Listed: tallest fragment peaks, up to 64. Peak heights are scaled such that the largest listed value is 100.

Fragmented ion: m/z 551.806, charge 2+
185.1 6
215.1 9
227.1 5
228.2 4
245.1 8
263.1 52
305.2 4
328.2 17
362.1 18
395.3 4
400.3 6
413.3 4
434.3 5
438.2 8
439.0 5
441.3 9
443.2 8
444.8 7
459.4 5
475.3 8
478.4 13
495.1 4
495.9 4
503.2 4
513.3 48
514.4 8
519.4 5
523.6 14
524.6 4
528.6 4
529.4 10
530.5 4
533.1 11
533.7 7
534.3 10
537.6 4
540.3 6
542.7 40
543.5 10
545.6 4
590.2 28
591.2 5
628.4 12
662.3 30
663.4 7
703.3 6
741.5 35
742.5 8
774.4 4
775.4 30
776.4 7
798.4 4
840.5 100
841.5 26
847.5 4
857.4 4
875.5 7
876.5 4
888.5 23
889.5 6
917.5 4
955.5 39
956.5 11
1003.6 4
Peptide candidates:
* KSLALDIVDE (almost certain)
PTMs: none
Chemical formula: C48H83N11O18
Monoisotopic mass: 1101.5918 Da
Intensity explained: 57%
Precursor neutral mass: 1101.597 Da
What each peak is: 263.1 y2 | 362.1 y3 | 475.3 y4 | 590.2 y5 | 703.3 y6 | 774.4 y7 | 400.3 b4 | 513.3 b5 | 628.4 b6 | 741.5 b7 | 840.5 b8 | 955.5 b9 | 478.4 b9²⁺ | 245.1 y2-H2O | 542.7 parent-H2O²⁺ | 514.4 b5 13C | 591.2 y5 13C | 742.5 b7 13C | 841.5 b8 13C

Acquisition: The sample: run type: standard; material: synthetic tryptic peptide pool. Instrument: Orbitrap Fusion ETD (fragmentation by CID). Low-resolution MS/MS; allow 0.5 m/z on fragment masses. Origin: chemical peptide synthesis.